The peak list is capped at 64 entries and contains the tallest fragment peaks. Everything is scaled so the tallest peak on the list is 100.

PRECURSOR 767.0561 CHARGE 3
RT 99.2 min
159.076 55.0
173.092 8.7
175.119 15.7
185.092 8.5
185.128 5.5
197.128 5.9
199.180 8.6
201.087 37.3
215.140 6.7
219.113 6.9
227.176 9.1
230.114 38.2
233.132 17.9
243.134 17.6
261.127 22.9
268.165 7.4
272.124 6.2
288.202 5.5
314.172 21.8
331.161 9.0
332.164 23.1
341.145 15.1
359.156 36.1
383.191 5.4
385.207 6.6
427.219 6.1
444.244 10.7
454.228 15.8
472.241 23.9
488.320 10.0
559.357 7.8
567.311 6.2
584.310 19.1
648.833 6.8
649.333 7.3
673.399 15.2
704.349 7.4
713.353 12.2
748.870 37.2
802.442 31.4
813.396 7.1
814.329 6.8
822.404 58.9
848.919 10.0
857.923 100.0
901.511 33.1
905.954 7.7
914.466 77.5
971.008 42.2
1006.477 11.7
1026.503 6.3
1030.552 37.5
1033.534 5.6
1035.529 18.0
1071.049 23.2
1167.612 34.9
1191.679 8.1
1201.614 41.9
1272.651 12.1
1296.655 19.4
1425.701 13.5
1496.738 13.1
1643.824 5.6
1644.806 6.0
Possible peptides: {"SAAELLAFAEEHEVENASLLR": "firm"}
Mods: none
Molecular formula: C100H159N27O35
Calculated monoisotopic mass: 2298.1492 Da
Bond coverage: 18 of 20
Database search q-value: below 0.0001
Order taken from the database: S1-A2, S18-L19
Peaks accounted for:
  175.12 y(1)
  288.20 y(2)
  488.32 y(4)
  559.36 y(5)
  673.40 y(6)
  802.44 y(7)
  901.51 y(8)
  1030.55 y(9)
  1167.61 y(10)
  584.31 y(10)++
  1296.66 y(11)
  648.83 y(11)++
  1425.70 y(12)
  713.35 y(12)++
  1496.74 y(13)
  748.87 y(13)++
  822.40 y(14)++
  857.92 y(15)++
  914.47 y(16)++
  971.01 y(17)++
  1035.53 y(18)++
  1071.05 y(19)++
  159.08 b(2)
  230.11 b(3)
  359.16 b(4)
  472.24 b(5)
  1006.48 b(19)++
  704.35 y(12)-H2O++
  813.40 y(14)-H2O++
  848.92 y(15)-H2O++
  905.95 y(16)-NH3++
  341.15 b(4)-H2O
  454.23 b(5)-H2O
  567.31 b(6)-H2O
  331.16 a(4)
  444.24 a(5)
  173.09 int. AE-CO
  185.13 int. LA
  199.18 int. LL-CO
  201.09 int. AE
  215.14 int. EL-CO
  219.11 int. AF
  227.18 int. LL
  243.13 int. EL
  272.12 int. AAE
  314.17 int. AEL
  385.21 int. AAEL
  649.33 y(11)++ M+1

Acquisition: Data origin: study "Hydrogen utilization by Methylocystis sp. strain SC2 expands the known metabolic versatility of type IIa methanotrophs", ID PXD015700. The specimen is from Methylocystis hydrogenophila. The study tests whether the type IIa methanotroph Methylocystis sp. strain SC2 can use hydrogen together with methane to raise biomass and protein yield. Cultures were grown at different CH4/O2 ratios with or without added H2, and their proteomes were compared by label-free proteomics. Experimental condition: strain: SC2; material: cells. Digested with trypsin. The experiment used Q Exactive as its mass spectrometer.